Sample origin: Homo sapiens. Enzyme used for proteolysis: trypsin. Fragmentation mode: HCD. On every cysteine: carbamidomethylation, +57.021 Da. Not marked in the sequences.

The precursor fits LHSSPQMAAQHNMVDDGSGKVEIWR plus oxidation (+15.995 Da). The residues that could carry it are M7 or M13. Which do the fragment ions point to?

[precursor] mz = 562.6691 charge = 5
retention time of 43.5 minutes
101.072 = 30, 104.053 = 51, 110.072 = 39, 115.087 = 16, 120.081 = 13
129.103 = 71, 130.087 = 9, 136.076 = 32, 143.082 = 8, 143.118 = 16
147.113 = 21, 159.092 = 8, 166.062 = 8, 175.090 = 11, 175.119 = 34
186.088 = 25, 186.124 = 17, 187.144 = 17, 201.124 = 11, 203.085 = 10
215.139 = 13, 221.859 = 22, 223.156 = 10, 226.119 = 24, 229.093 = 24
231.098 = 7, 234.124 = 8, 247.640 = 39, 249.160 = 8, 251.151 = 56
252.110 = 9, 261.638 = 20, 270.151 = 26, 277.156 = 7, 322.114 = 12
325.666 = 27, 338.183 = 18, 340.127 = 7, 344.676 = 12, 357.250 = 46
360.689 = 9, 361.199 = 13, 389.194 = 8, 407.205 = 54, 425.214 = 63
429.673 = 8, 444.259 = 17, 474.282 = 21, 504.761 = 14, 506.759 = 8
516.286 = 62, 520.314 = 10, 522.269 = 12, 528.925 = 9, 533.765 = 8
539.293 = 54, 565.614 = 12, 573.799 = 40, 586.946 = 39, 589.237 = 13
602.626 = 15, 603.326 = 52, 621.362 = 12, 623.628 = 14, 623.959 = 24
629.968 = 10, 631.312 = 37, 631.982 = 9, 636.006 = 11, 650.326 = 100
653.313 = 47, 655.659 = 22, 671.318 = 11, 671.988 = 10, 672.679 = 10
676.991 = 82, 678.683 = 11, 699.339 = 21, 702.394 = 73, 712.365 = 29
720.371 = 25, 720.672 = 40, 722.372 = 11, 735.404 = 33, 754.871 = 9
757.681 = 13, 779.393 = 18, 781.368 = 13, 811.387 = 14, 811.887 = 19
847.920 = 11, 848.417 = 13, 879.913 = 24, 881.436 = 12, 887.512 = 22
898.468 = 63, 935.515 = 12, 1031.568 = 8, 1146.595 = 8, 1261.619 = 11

M13 fits y15+++ at 586.946, y17+++ at 653.313 and y18+++ at 676.991; the alternative, M7, fails to. Site assignment: M13 (LHSSPQMAAQHNM[Oxidation]VDDGSGKVEIWR).

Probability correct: 0.99
Annotation:
101.072: Q immonium
104.053: M immonium
110.072: H immonium
115.087: internal-AA-CO
143.082: internal-AA
159.092: W immonium
175.090: internal-MA-CO
175.119: y1
186.124: internal-GK
203.085: internal-MA
223.156: a2
226.119: internal-PQ
251.151: b2
252.110: internal-HN
261.638: b5++
325.666: b6++
338.183: b3
361.199: y2
407.205: b4-H2O
425.214: b4
444.259: y7++
474.282: y3
516.286: y9++
522.269: b5
573.799: y10++
586.946: y15+++
603.326: y4
631.312: y11++
650.326: b6
653.313: y17+++
676.991: y18+++
702.394: y5
720.672: y19+++
781.368: b7
811.387: y14++
811.887: y14++ isotope
847.920: y15-CH4SO++
848.417: y15-CH4SO++ isotope
879.913: y15++
887.512: y7
1031.568: y9
1146.595: y10
1261.619: y11